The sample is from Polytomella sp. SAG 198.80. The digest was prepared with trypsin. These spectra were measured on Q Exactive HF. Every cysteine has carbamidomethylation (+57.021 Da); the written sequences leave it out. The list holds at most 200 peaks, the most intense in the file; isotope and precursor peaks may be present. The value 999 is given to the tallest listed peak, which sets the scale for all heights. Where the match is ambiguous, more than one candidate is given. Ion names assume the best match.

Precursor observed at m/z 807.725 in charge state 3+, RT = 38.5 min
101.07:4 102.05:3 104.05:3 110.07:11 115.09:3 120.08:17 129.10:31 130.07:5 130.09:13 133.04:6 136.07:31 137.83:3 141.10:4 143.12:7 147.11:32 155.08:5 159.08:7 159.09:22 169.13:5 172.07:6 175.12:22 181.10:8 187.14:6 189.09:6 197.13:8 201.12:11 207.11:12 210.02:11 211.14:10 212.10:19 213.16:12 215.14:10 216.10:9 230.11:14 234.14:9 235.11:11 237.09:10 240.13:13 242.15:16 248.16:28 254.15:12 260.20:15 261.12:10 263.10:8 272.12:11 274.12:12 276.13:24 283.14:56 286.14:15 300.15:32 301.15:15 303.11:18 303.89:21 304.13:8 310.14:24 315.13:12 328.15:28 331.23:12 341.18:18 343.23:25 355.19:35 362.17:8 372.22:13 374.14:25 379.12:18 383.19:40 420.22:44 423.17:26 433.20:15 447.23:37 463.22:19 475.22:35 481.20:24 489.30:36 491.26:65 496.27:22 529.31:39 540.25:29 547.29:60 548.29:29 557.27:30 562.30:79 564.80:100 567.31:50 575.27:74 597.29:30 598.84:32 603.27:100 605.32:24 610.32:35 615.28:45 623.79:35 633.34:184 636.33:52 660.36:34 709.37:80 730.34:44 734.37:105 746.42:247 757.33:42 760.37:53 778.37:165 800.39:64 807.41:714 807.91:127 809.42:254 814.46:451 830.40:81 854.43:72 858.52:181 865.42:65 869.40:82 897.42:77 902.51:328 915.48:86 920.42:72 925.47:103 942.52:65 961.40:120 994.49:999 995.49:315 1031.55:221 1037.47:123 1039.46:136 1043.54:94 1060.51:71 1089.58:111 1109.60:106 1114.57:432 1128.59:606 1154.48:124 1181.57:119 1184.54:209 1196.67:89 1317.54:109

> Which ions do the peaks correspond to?
y11+ (1128.59), y9+ (902.51), y7+ (746.42), y10+ (1031.55), y6+ (633.34), b10-H2O+ (961.40), y11++ (564.80), y5+ (562.30), y18++ (897.42), y4+ (491.26), b4-H2O+ (283.14), internal PEGVIA (567.31), internal PEGV (383.19), internal VDIM[+15.9949] (475.22), b7-H2O+ (610.32), y1+ (147.11), y1-H2O+ (129.10), internal TPE (328.15), internal TPE-H2O (310.14), internal PEGVI (496.27), b3-H2O+ (212.10), internal AAC (303.11), internal AVD (286.14), b4+ (301.15), y2+ (260.20), b3+ (230.11), y1-NH3+ (130.09), y3+ (331.23), internal GGT (216.10), internal M[+15.9949]GV (304.13), immonium C(cam) (133.04), a2+ (101.07), immonium M (104.05), immonium E (102.05)

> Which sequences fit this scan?
AGTAVDIM[+15.9949]M[+15.9949]GVGGTPEGVIAACALK
Assignment confidence: secure

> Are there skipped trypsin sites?
No.

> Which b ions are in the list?
b3 and b4.

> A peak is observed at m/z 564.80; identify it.
Ion y11++ is the peak at m/z 564.80: the last 11 residues (PEGVIAACALK), charge 2+.

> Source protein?
Fructose-bisphosphatase (PPAR00522_LOCUS13262, A0A7S0V5S2, Polytomella parva), residues 175 to 199.